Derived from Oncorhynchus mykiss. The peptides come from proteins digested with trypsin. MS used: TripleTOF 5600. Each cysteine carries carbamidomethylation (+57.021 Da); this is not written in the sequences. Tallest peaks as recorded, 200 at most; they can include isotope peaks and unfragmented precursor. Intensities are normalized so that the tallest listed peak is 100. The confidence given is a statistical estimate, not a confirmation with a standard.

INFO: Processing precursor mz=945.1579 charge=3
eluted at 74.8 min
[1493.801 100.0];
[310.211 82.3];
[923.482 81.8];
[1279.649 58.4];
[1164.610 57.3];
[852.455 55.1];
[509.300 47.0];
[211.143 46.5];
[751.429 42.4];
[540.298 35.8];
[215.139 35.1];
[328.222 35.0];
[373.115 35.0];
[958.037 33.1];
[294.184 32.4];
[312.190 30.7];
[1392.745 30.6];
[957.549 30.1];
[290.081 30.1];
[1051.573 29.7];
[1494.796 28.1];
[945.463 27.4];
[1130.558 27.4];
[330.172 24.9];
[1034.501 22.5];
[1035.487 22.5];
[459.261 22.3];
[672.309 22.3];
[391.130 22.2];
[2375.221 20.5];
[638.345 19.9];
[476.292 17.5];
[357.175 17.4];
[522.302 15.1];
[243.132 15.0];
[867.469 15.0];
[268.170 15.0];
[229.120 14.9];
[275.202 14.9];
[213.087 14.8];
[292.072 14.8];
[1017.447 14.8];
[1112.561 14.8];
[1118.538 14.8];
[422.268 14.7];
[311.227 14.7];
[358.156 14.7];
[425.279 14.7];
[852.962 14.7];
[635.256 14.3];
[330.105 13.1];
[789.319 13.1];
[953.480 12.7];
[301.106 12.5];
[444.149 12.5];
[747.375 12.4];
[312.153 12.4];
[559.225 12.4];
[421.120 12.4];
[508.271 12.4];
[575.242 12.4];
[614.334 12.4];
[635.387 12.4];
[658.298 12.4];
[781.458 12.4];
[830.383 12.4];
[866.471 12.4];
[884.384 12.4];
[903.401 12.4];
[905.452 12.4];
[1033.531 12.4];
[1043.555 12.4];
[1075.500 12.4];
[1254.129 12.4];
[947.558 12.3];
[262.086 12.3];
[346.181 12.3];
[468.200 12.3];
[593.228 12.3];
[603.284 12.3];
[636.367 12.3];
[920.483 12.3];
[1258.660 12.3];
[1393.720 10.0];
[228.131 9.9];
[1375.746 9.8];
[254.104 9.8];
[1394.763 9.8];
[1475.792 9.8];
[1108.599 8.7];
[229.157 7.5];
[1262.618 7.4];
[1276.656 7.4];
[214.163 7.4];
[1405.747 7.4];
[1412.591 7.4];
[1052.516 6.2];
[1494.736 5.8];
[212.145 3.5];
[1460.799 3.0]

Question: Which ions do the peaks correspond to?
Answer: y2 = 275.202, y3 = 422.268, y4 = 509.300, y5 = 638.345, y6 = 751.429, y7 = 866.471, y8 = 923.482, y10 = 1164.610, y11 = 1279.649, y12 = 1392.745, y13 = 1493.801, y15++ = 852.455, y17++ = 957.549, y19++ = 1043.555, y21 = 2375.221, b2 = 215.139, b3 = 328.222, b4 = 459.261, b10 = 1130.558, y8-H2O = 905.452, y9-H2O = 1033.531, y9-NH3 = 1034.501, y11-NH3 = 1262.618, y13-H2O = 1475.792, b3-H2O = 310.211, b10-H2O = 1112.561, PL internal = 211.143, LE internal = 243.132, CE-CO internal = 262.086, CE internal = 290.081, PLT internal = 312.190, TLM internal = 346.181, DLQ internal = 357.175, CET-H2O internal = 373.115, CET internal = 391.130, MCE internal = 421.120, PLTLD internal = 540.298, PL internal isotope = 212.145, y15++ isotope = 852.962, y13 isotope = 1494.796

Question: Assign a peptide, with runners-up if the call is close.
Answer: LTLMCETAPLPLTLDLQGDLESFKK
ID confidence: 99%